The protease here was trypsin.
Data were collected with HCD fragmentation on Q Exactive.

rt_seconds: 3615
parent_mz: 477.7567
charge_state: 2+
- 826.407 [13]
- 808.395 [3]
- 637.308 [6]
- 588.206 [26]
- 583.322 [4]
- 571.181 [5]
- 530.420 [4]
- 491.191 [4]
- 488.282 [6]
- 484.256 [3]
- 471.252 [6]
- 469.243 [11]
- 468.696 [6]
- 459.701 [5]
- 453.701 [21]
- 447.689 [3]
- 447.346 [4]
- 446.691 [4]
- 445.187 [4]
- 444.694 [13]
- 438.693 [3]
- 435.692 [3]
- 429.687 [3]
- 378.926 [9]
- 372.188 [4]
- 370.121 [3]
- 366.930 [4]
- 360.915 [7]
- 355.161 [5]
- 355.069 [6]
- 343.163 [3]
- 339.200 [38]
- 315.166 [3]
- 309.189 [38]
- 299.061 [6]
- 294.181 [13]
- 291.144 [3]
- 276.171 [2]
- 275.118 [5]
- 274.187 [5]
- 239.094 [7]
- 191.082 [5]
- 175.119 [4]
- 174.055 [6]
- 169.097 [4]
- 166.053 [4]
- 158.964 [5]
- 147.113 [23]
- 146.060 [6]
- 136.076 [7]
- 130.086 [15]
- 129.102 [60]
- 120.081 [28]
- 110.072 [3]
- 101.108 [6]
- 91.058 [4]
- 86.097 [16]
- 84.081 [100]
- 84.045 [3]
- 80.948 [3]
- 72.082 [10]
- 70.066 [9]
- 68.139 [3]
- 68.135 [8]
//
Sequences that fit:
#1 KGADVW(+3.99)FK - 0.90
Modified residues: oxidation to kynurenine on W6
Molecular formula: C45H67N11O12
Calculated monoisotopic mass: 953.4971 Da
Backbone bonds with an ion: 5 of 7
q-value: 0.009
Precursor neutral mass: 953.499 Da
Assignments: y1 (147.113), y2 (294.181), y3 (484.256), y4 (583.322), y7 (826.407), b4 (372.188), b5 (471.252), b7 (808.395), y1-H2O (129.102), y1-NH3 (130.086), y2-H2O (276.171), b2-NH3 (169.097), b4-NH3 (355.161), a1 (101.108), precursor-NH3++ (469.243), internal GADV (343.163), V immonium (72.082), K-NH3 immonium (84.081), F immonium (120.081)